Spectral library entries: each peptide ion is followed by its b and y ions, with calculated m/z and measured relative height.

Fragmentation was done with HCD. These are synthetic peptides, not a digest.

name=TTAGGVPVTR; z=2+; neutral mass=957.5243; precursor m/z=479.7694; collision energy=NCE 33
|m/z|relative abundance|assignment|
|:---|:---|:---|
|203.10|18|b2|
|276.17|2|y2|
|331.16|1|b4|
|472.29|57|y4|
|571.36|5|y5|
|628.38|15|y6|
|685.40|63|y7|
|756.44|100|y8|
|857.48|4|y9|
END

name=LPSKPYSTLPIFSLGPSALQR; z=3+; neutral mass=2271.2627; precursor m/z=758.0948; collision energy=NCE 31
|m/z|relative abundance|assignment|
|:---|:---|:---|
|175.12|10|y1|
|211.14|30|b2|
|298.18|7|b3|
|336.20|15|y6++|
|542.81|8|b10++|
|574.33|15|y5|
|643.37|7|y12++|
|671.38|62|y6|
|728.40|100|y7|
|841.49|38|y8|
|874.47|13|b8|
|928.52|37|y9|
|987.55|34|b9|
|1075.59|33|y10|
|1197.69|9|b11|
|1285.73|9|y12|
END

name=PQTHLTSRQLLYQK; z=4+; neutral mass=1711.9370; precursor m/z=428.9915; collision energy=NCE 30
|m/z|relative abundance|assignment|
|:---|:---|:---|
|147.11|57|y1|
|219.62|2|y3++|
|226.12|25|b2|
|232.62|20|b4++|
|275.17|14|y2|
|289.16|4|b5++|
|327.17|18|b3|
|350.52|10|b9+++|
|379.55|3|y9+++|
|388.22|29|b10+++|
|425.91|13|b11+++|
|438.23|21|y3|
|461.25|8|b8++|
|462.93|10|y11+++|
|464.23|48|b4|
|480.26|3|b12+++|
|496.62|8|y12+++|
|518.30|25|y8++|
|525.28|53|b9++|
|551.32|12|y4|
|568.82|83|y9++|
|577.31|3|b5|
|581.82|100|b10++|
|625.37|33|y10++|
|638.36|52|b11++|
|719.89|6|b12++|
|744.42|10|y12++|
|1162.63|2|b10|
END

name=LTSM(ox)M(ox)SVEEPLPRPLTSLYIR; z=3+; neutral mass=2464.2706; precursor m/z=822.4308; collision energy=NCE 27
|m/z|relative abundance|assignment|
|:---|:---|:---|
|175.12|6|y1|
|215.14|22|b2|
|302.17|2|b3|
|449.21|8|b4|
|596.24|5|b5|
|608.36|26|y10++|
|664.91|3|y11++|
|713.43|89|y12++|
|777.95|49|y13++|
|842.48|100|y14++|
|892.01|41|y15++|
|911.38|2|b8|
|935.53|92|y16++|
|962.57|4|y8|
|1009.04|65|y17++|
|1040.43|5|b9|
|1082.56|11|y18++|
|1126.08|26|y19++|
|1176.60|6|y20++|
END

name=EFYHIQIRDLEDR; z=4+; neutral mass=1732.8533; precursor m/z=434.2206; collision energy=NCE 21
|m/z|relative abundance|assignment|
|:---|:---|:---|
|175.12|2|y1|
|277.12|1|b2|
|290.15|5|y2|
|348.85|1|y8+++|
|386.55|4|y9+++|
|402.20|6|y6++|
|419.19|2|y3|
|432.23|44|y10+++|
|458.75|16|y7++|
|486.59|100|y11+++|
|522.78|8|y8++|
|535.61|6|y12+++|
|579.32|10|y9++|
|647.85|1|y10++|
|690.32|1|b5|
END

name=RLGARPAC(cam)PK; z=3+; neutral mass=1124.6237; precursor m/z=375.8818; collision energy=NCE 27
|m/z|relative abundance|assignment|
|:---|:---|:---|
|147.11|6|y1|
|244.17|14|y2|
|270.19|3|b2|
|277.68|23|b5++|
|286.65|4|y5++|
|327.21|3|b3|
|361.72|40|b7++|
|398.25|5|b4|
|404.20|3|y3|
|441.74|100|b8++|
|485.27|6|y9++|
|490.27|5|b9++|
|572.29|13|y5|
|856.45|2|y8|
END

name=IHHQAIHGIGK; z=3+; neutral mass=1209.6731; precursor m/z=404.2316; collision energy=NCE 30
|m/z|relative abundance|assignment|
|:---|:---|:---|
|147.11|31|y1|
|204.13|28|y2|
|251.15|82|b2|
|256.15|34|y5++|
|374.24|57|y4|
|388.21|24|b3|
|480.77|100|y9++|
|511.30|24|y5|
|516.27|26|b4|
|549.30|52|y10++|
|587.30|29|b5|
|695.42|22|y7|
END

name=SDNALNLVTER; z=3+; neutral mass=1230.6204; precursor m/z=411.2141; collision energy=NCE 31
|m/z|relative abundance|assignment|
|:---|:---|:---|
|175.12|100|y1|
|203.07|41|b2|
|304.16|34|y2|
|317.11|39|b3|
|388.15|51|b4|
|405.21|84|y3|
|501.23|21|b5|
|504.28|100|y4|
|615.27|9|b6|
|617.36|24|y5|
|731.40|26|y6|
END

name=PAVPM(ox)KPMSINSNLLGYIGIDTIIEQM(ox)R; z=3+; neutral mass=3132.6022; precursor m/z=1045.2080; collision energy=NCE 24
|m/z|relative abundance|assignment|
|:---|:---|:---|
|169.10|18|b2|
|175.12|7|y1|
|268.17|40|b3|
|322.15|6|y2|
|450.21|15|y3|
|512.25|9|b5|
|579.26|28|y4|
|635.32|2|b12++|
|640.35|7|b6|
|652.85|10|y11++|
|692.34|44|y5|
|692.34|44|b13++|
|734.38|8|y12++|
|748.88|38|b14++|
|762.89|5|y13++|
|805.42|38|y6|
|805.43|38|b15++|
|819.43|6|y14++|
|833.94|20|b16++|
|906.47|19|y7|
|915.47|50|b17++|
|955.47|5|b9|
|972.01|43|b18++|
|1000.52|16|b19++|
|1021.50|36|y8|
|1057.06|10|b20++|
|1068.56|4|b10|
|1114.58|11|b21++|
|1134.58|18|y9|
|1165.10|5|b22++|
|1191.60|100|y10|
|1221.64|7|b23++|
|1247.64|4|y22++|
|1278.18|6|b24++|
|1304.69|30|y11|
|1342.71|7|b25++|
|1433.73|8|y25++|
|1467.75|10|y12|
|1496.76|4|b14|
|1524.77|28|y13|
|1609.84|5|b15|
|1637.86|6|y14|
END